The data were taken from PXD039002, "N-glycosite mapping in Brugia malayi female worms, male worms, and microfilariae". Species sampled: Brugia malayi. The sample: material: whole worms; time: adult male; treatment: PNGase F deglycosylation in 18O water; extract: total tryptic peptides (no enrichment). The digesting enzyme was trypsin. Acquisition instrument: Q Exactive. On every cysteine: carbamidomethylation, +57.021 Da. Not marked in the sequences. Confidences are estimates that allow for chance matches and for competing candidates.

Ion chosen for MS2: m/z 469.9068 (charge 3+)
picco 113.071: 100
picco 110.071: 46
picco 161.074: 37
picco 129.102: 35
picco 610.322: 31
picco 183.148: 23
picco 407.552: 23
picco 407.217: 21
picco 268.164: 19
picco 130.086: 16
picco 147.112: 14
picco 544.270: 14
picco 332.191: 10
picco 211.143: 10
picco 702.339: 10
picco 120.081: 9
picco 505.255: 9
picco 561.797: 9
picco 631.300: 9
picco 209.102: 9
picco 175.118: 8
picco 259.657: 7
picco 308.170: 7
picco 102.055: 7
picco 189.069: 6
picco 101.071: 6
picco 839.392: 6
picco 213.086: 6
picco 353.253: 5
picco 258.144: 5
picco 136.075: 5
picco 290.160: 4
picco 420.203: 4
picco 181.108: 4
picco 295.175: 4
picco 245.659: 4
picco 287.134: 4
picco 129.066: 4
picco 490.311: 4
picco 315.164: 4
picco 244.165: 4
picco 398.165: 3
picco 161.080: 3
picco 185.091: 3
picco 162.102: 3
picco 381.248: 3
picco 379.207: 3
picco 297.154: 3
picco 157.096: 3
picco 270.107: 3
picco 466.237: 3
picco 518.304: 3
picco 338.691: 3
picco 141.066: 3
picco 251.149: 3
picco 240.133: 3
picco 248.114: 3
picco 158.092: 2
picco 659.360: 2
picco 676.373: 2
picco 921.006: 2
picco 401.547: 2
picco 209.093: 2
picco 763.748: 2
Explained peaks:
147.112,y(1) +K
332.191,y(3) +GQ
544.270,y(5) +PD
631.300,y(6) +S
702.339,y(7) +A
839.392,y(8) +H
420.203,y(8)++
505.255,y(10)++ +GL
561.797,y(11)++ +L
610.322,y(12)++ +P
407.217,y(12)+++
189.069,b(2) +GM
129.102,y(1)-H2O
130.086,y(1)-NH3
258.144,y(2)-NH3
315.164,y(3)-NH3
161.074,a(2)
268.164,int PLG
270.107,int PDG
308.170,int GLH
379.207,int GLHA
381.248,int PLGL
398.165,int PDGQ
518.304,int PLGLH
101.071,Imm-Q
110.071,Imm-H
407.552,y(12)+++ iso1
Rank 1: GMPLGLHASPDGQK
Est. probability: 99%
Also possible: none
Modified residues: none | Chemical formula: C60H98N18O19S | Mass error: +0.7 ppm | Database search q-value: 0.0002 | Protein's organism: Brugia malayi | Stretches of unproven order: G1-M2, G5-L6, P10-D11, G12-Q13